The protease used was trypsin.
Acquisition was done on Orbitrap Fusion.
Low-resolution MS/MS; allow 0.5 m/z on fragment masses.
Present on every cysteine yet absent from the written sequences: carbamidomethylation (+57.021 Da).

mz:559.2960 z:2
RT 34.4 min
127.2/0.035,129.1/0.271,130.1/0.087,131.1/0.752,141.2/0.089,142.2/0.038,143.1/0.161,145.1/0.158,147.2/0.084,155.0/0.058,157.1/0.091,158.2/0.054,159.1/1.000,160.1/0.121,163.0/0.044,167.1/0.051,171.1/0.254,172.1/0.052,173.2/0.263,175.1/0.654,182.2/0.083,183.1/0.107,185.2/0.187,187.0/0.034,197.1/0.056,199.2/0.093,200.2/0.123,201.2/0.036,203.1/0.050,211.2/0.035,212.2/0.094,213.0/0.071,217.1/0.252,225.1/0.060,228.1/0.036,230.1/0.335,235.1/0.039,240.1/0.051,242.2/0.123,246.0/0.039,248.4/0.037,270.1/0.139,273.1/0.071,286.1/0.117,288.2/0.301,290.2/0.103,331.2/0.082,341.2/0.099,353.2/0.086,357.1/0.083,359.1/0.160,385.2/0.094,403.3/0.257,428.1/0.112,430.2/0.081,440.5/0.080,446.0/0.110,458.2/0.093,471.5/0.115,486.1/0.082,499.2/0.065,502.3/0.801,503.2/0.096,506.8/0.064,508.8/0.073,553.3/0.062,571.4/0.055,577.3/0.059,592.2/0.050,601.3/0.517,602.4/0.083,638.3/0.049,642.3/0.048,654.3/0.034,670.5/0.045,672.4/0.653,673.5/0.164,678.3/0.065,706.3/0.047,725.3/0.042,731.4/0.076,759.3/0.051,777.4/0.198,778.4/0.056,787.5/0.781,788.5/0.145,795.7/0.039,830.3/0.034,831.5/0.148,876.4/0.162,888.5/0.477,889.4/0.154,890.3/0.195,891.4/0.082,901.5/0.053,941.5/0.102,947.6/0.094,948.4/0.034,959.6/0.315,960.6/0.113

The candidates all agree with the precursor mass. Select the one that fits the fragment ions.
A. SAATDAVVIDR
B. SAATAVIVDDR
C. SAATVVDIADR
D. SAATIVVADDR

A, which is SAATDAVVIDR. b and y ions matched: 13 for A, 9 for B, 9 for C and 10 for D.

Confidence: high, 99%
Peak assignments:
* 131.1 = a2
* 157.1 = y1-H2O
* 159.1 = b2
* 175.1 = y1
* 230.1 = b3
* 273.1 = y2-NH3
* 290.2 = y2
* 331.2 = b4
* 385.2 = y3-H2O or y7-H2O++
* 403.3 = y3
* 428.1 = b5-H2O
* 499.2 = b6-H2O
* 502.3 = y4
* 503.2 = y4 iso1
* 601.3 = y5
* 602.4 = y5 iso1
* 654.3 = y6-H2O
* 672.4 = y6
* 673.5 = y6 iso1
* 787.5 = y7
* 788.5 = y7 iso1
* 888.5 = y8
* 889.4 = y8 iso1
* 941.5 = y9-H2O
* 959.6 = y9
* 960.6 = y9 iso1